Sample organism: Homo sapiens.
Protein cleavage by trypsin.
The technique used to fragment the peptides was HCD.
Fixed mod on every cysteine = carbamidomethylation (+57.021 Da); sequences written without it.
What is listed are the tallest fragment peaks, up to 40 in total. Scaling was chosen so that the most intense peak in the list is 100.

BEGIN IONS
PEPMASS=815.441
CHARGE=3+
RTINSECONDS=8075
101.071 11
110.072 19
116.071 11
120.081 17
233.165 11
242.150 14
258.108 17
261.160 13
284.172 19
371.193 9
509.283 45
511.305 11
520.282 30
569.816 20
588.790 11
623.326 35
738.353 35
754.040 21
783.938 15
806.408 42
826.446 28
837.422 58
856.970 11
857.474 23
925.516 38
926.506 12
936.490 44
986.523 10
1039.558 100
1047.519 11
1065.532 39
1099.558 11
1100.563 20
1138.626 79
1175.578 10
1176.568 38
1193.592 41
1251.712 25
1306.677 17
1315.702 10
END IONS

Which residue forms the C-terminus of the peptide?
The residue is lysine (K).

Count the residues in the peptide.
21 residues in total.

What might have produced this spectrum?
1. IFIHSLDVNVIQQ[Deamidated]VVDNPQHK	0.98

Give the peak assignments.
101.071 immonium Q, 110.072 immonium H, 120.081 immonium F, 233.165 a2, 242.150 IQ internal, 258.108 QQ[Deamidated] internal, 261.160 b2, 284.172 y2, 371.193 IQQ[Deamidated] internal, 509.283 y4, 511.305 b4, 520.282 b9++, 569.816 b10++, 588.790 y10-NH3++, 623.326 y5, 738.353 y6, 826.446 b7, 837.422 y7, 925.516 b8, 936.490 y8, 1039.558 b9, 1047.519 y9-H2O, 1065.532 y9, 1138.626 b10, 1175.578 y10-H2O, 1176.568 y10-NH3, 1193.592 y10, 1251.712 b11, 1306.677 y11